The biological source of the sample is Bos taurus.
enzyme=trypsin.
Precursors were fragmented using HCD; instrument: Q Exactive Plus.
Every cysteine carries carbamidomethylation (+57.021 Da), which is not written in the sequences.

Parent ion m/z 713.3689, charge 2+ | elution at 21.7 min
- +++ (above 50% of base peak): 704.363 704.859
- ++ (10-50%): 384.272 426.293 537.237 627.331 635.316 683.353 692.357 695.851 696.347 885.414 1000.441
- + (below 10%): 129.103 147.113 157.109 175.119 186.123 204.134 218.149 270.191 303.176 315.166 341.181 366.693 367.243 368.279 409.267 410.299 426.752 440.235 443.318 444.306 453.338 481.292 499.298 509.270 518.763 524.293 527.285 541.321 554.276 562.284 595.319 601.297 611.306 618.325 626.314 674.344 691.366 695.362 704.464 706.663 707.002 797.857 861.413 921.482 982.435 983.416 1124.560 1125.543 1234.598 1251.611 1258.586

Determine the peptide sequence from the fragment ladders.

With a charge of 2+, the precursor at m/z 713.3689 amounts to 1424.723 Da as a neutral molecule.

y ions: C-terminus first, starting mass water plus a proton (19.018):
y1 175.119: +156.101 = R
y2 303.176: +128.057 = Q
y3 440.235: +137.059 = H
y4 626.314: +186.079 = W
y6 885.414: +259.100 = possibly C(+57.02) + V, or M + Q (order not shown)
y7 1000.441: +115.027 = D
From: last y ion; to: whole peptide (MH+); difference: 425.29 = a gap of unknown composition

b ladder, starting at 1.007 for a proton, read from the N-terminus:
b2 270.191: +269.184 = possibly L/I + R (order not shown)
b3 426.293: +156.102 = R
b4 541.321: +115.028 = D
b? 1251.611: +710.290 = a gap of unknown composition
The whole peptide (MH+ - H2O) lies 156.11 above the last b ion, matching R

Putting the steps together: [269.184 Da]RD[259.100 Da]WHQR. This is not a full sequence.

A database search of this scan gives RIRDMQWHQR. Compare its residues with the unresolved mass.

- RI: calculated 269.185, observed 269.184
- MQ: calculated 259.099, observed 259.100
Whole peptide: calculated 1424.721 Da, measured 1424.723.

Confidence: 0.99
Peak assignments:
175.119	y1
303.176	y2
440.235	y3
626.314	y4
885.414	y6
1000.441	y7
635.316	y9++
270.191	b2
426.293	b3
541.321	b4
562.284	b8++
1251.611	b9
157.109	y1-H2O
982.435	y7-H2O
983.416	y7-NH3
409.267	b3-NH3
524.293	b4-NH3
1234.598	b9-NH3
704.363	prec-H2O++
704.859	prec-NH3++